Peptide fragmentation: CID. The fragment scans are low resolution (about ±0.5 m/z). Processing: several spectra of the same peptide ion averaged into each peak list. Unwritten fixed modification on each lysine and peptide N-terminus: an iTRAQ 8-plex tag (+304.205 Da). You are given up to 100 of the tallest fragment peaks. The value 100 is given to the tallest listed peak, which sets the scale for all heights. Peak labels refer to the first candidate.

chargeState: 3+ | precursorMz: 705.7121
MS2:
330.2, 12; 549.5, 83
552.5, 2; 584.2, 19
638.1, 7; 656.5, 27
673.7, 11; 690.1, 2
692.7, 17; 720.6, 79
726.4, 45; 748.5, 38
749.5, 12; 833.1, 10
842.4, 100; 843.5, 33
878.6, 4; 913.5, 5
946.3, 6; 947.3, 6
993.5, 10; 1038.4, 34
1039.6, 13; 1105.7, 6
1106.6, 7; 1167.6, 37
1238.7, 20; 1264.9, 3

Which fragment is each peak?
842.4 (b4) | 748.5 (y4) | 1167.6 (b7) | 843.5 (b4+i) | 656.5 (b3) | 1238.7 (b8) | 584.2 (b7^2) | 749.5 (y4+i) | 833.1 (b12^2)

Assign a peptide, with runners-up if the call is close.
TSYWPVEAEAEPK (confidence 99%)

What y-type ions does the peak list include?
y4.